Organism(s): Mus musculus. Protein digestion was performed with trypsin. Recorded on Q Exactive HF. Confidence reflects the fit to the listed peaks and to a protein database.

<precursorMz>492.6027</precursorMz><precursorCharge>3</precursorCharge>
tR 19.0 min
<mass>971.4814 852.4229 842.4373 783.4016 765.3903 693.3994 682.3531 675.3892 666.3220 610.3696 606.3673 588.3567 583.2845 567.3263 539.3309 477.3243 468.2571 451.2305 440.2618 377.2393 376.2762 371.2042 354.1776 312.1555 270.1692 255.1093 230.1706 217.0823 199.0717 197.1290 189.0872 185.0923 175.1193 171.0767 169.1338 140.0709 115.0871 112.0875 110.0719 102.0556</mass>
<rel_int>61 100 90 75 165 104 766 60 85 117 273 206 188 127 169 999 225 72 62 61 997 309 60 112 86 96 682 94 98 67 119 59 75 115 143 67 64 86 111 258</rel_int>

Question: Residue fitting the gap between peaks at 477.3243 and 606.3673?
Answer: The distance between the peaks is 129.0430, which fits the residue mass of glutamate (E), 129.0426.

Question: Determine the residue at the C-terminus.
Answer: Lysine, K.

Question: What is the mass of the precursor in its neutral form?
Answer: The m/z less the proton mass (1.00728), all multiplied by 3, is 1474.786 Da.

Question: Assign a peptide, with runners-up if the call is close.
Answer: VDRPVDTSETK(tmt)
P(correct): 99%

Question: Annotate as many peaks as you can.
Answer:
imm. E	102.0556
imm. R-NH3	112.0875
internal-PV-CO	169.1338
internal-TS-H2O	171.0767
internal-TS	189.0872
internal-PV	197.1290
internal-DT-H2O	199.0717
internal-DT	217.0823
tag ion	230.1706
internal-PVD	312.1555
b(3)-NH3	354.1776
b(3)	371.2042
y(1)	376.2762
a(4)	440.2618
b(4)-NH3	451.2305
b(4)	468.2571
y(2)	477.3243
a(5)	539.3309
b(5)	567.3263
y(3)-H2O	588.3567
y(3)	606.3673
y(4)-H2O	675.3892
b(6)	682.3531
y(4)	693.3994
b(7)-H2O	765.3903
b(7)	783.4016
b(8)-H2O	852.4229

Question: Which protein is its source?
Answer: Titin (Ttn, A2ASS6), residues 1970 to 1980.

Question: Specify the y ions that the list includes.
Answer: y1, y2, y3 and y4.

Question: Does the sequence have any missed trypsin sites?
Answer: None.